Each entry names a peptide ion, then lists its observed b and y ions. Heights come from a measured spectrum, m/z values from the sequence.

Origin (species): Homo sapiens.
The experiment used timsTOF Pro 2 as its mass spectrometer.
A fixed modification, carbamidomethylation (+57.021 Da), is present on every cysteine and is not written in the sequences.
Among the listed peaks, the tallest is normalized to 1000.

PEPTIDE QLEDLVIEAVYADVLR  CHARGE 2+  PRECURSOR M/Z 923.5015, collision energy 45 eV
1247.699/589 (y11)
1148.631/468 (y10)
1035.547/927 (y9)
1011.536/492 (b9)
906.504/371 (y8)
835.467/314 (y7)
811.456/976 (b7)
736.399/508 (y6)
698.372/669 (b6)
599.304/669 (b5)
573.336/387 (y5)
486.219/1000 (b4)
387.271/1000 (y3)
371.193/468 (b3)
242.150/871 (b2)

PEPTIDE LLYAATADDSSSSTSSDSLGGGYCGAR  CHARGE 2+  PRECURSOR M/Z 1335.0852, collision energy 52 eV
1383.627/423 (b14)
1286.543/485 (y13)
1199.511/320 (y12)
1021.484/361 (b10)
997.452/1000 (y10)
934.452/433 (b9)
910.420/237 (y9)
819.425/825 (b8)
797.336/546 (y8)
740.314/526 (y7)
704.398/371 (b7)
683.293/516 (y6)
633.361/732 (b6)
532.313/567 (b5)
463.208/897 (y4)
390.239/670 (b3)

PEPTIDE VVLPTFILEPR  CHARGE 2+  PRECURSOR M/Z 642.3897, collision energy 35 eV
1085.635/371 (y9)
972.551/1000 (y8)
875.499/570 (y7)
774.451/969 (y6)
657.397/242 (b6)
627.382/336 (y5)
514.298/406 (y4)
510.329/35 (b5)
401.214/441 (y3)
272.172/316 (y2)

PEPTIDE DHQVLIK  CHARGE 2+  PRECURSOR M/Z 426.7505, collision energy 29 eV
600.408/742 (y5)
593.304/443 (b5)
480.220/691 (b4)
472.349/381 (y4)
381.152/1000 (b3)
373.281/711 (y3)

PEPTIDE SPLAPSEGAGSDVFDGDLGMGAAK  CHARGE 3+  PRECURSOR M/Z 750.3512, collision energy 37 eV
1382.626/359 (y14)
1295.594/166 (y13)
1168.548/359 (b13)
1081.507/197 (y23(2+))
1081.498/229 (y11)
1069.480/637 (b12)
954.453/327 (b11)
934.430/1000 (y10)
867.421/296 (b10)
819.403/193 (y9)
810.399/265 (b9)
762.381/336 (y8)
739.362/305 (b8)
682.341/318 (b7)
647.354/525 (y7)
553.298/49 (b6)
541.253/265 (y11(2+))
534.270/363 (y6)
466.266/637 (b5)
369.213/359 (b4)

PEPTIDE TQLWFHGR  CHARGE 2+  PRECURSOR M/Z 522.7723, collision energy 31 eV
943.490/41 (y7)
815.431/356 (y6)
813.404/177 (b6)
702.347/1000 (y5)
676.345/92 (b5)
529.277/151 (b4)
516.268/305 (y4)
369.199/565 (y3)
343.198/122 (b3)
232.140/145 (y2)
230.114/169 (b2)

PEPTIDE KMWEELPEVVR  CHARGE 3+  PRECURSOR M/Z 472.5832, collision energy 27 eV
1043.487/49 (b8)
817.391/205 (b6)
712.435/82 (y6)
704.307/435 (b5)
599.351/1000 (y5)
575.265/165 (b4)
502.298/265 (y4)
446.222/125 (b3)
373.256/123 (y3)
300.179/207 (y5(2+))
274.187/68 (y2)

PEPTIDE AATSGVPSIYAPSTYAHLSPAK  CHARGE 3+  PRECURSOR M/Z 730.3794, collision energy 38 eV
1518.795/34 (y14)
1405.711/249 (y13)
1242.648/38 (y12)
1171.611/830 (y11)
1074.558/407 (y10)
1024.028/230 (y20(2+))
987.526/223 (y9)
973.505/777 (y19(2+))
947.483/34 (b10)
929.989/427 (y18(2+))
901.478/351 (y17(2+))
886.478/309 (y8)
851.944/1000 (y16(2+))
803.417/328 (y15(2+))
784.420/230 (b9)
723.415/476 (y7)
703.359/215 (y13(2+))
671.336/211 (b8)
652.378/294 (y6)
621.828/253 (y12(2+))
586.309/657 (y11(2+))
584.304/324 (b7)
515.319/324 (y5)
487.251/294 (b6)
402.235/370 (y4)
388.183/509 (b5)
315.203/336 (y3)

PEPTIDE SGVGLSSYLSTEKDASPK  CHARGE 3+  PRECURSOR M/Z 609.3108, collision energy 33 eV
1412.690/138 (y13)
1325.658/213 (y12)
1238.626/34 (y11)
1181.568/205 (b12)
1075.563/354 (y10)
962.479/157 (y9)
875.447/93 (y8)
869.947/321 (y17(2+))
791.902/1000 (y15(2+))
791.883/940 (b16(2+))
774.399/216 (y7)
763.391/709 (y14(2+))
751.362/265 (b8)
706.849/560 (y13(2+))
663.333/396 (y12(2+))
645.357/276 (y6)
619.817/332 (y11(2+))
517.262/302 (y5)
402.235/239 (y4)
323.182/414 (y6(2+))
244.166/306 (y2)

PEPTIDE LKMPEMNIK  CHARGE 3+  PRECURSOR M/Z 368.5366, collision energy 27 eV
862.416/393 (y7)
844.406/164 (b7)
731.376/914 (y6)
634.323/550 (y5)
599.322/493 (b5)
505.280/707 (y4)
470.280/357 (b4)
374.240/671 (y3)
373.227/536 (b3)
366.191/836 (y6(2+))
260.197/872 (y2)
242.186/1000 (b2)

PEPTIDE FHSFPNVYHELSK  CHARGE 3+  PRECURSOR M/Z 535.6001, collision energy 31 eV
1233.626/117 (y10)
1086.558/263 (y9)
992.462/180 (b8)
989.505/346 (y8)
875.462/169 (y7)
829.399/188 (b7)
776.394/1000 (y6)
730.331/688 (b6)
729.844/334 (b12(2+))
729.362/827 (y12(2+))
686.328/113 (b11(2+))
660.833/278 (y11(2+))
629.786/267 (b10(2+))
617.317/316 (y10(2+))
616.288/428 (b5)
613.330/583 (y5)
565.264/485 (b9(2+))
543.783/526 (y9(2+))
519.235/538 (b4)
476.271/353 (y4)
438.235/376 (y7(2+))
388.701/346 (y6(2+))
372.167/496 (b3)
365.669/308 (b6(2+))
347.229/297 (y3)
307.169/594 (y5(2+))
285.135/891 (b2)

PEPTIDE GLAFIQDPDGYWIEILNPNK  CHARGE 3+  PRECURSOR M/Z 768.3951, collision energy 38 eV
1605.758/123 (b14)
1363.632/70 (b12)
1346.710/175 (y11)
1177.552/185 (b11)
1126.625/201 (y9)
1014.489/245 (b10)
957.983/201 (y16(2+))
940.546/423 (y8)
901.441/175 (y15(2+))
827.462/1000 (y7)
779.899/332 (y13(2+))
745.388/133 (b7)
731.372/133 (y12(2+))
698.420/715 (y6)
645.348/136 (y10(2+))
630.361/177 (b6)
585.336/371 (y5)
563.816/279 (y9(2+))
502.302/157 (b5)
472.251/259 (y4)
470.777/227 (y8(2+))
389.218/266 (b4)
358.208/298 (y3)
349.713/279 (y6(2+))
261.156/261 (y2)
242.150/319 (b3)